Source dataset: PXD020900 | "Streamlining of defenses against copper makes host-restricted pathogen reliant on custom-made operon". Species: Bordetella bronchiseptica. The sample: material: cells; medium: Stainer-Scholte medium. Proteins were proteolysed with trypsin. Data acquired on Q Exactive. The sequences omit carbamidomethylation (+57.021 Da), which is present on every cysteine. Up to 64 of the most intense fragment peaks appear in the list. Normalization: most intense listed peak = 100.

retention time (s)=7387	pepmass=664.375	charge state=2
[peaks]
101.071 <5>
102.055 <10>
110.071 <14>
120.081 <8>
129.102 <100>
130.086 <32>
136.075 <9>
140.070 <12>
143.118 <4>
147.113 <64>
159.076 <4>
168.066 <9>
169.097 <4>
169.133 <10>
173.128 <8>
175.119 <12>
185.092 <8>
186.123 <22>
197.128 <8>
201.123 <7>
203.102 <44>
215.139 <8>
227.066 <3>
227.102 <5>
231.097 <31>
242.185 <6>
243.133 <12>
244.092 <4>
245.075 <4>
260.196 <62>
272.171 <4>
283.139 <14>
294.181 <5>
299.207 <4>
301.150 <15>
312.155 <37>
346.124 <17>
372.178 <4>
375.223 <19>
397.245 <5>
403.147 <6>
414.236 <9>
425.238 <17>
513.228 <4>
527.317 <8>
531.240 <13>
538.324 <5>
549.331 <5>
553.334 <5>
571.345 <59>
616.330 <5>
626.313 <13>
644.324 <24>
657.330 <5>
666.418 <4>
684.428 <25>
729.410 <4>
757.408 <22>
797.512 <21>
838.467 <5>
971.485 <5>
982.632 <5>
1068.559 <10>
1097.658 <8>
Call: TEDGKILPVDLK
P(correct): 99%
Not ruled out: nothing close
Elemental formula: C59H102N14O20
Calculated monoisotopic mass: 1326.7395 Da
Bonds covered: 9 of 11
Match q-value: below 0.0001
Protein: Co-chaperonin GroES (groES, P0A340)
Position in protein: 49-60
Taxon: Bordetella bronchiseptica
Assigned peaks:
- y1-H2O, 129.10
- y1, 147.11
- y2, 260.20
- y5, 571.35
- a2, 203.10
- int PVD, 312.16
- y1-NH3, 130.09
- b2, 231.10
- y6, 684.43
- b6, 644.32
- b7, 757.41
- int GK, 186.12
- y7, 797.51
- y3, 375.22
- int LPVD, 425.24
- b3, 346.12
- int DGK, 301.15
- b6-H2O, 626.31
- b5, 531.24
- b10, 1068.56
- int PV-CO, 169.13
- immonium E, 102.06
- int DGKI, 414.24
- y10, 1097.66
- int PV, 197.13
- y2-H2O, 242.19
- b4, 403.15
- y9, 982.63
- y5-H2O, 553.33
- a6, 616.33
- y10²⁺, 549.33
- a7, 729.41
- int GKI, 299.21
- b5-H2O, 513.23
- y6-H2O, 666.42
- int ED, 245.08
- int ED-H2O, 227.07